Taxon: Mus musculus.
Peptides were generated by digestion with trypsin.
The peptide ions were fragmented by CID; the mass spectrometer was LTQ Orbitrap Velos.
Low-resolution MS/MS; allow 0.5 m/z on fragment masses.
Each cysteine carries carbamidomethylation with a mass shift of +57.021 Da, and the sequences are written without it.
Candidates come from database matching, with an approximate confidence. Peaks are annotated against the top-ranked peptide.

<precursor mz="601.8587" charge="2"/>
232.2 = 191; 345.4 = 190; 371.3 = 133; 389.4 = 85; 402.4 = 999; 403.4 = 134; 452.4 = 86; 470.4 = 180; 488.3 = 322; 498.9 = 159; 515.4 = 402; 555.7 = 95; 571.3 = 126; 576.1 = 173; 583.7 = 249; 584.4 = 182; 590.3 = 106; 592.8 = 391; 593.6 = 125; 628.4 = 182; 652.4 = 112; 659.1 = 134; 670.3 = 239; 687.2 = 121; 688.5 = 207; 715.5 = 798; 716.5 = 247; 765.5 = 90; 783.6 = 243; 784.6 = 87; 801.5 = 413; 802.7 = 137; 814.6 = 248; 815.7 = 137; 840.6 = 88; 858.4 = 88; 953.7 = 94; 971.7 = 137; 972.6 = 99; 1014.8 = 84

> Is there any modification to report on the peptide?
No reportable modification.

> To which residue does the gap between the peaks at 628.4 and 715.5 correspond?
Delta = 87.1; match: serine (S) (residue mass 87.0).

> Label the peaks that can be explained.
232.2 y2
345.4 y3
402.4 y4
515.4 y5
628.4 y6
715.5 y7
814.6 y8
1014.8 y10
389.4 b4
488.3 b5
688.5 b7
801.5 b8
971.7 b10
371.3 b4-H2O
470.4 b5-H2O
783.6 b8-H2O
840.6 b9-H2O
953.7 b10-H2O
592.8 prec-H2O^2
403.4 y4+i
716.5 y7+i
784.6 b8-H2O+i
815.7 y8+i
972.6 b10+i

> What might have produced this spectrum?
#1 TSSLVSLLGIGR	near certain

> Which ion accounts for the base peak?
m/z 402.4 is labelled y4, which refers to the last 4 residues (GIGR), charge 1+.

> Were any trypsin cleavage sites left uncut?
It has none.

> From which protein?
Solute carrier family 4 member 11 (Slc4a11, A2AJN7), residues 497 to 508.

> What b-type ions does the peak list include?
b4, b5, b7, b8 and b10.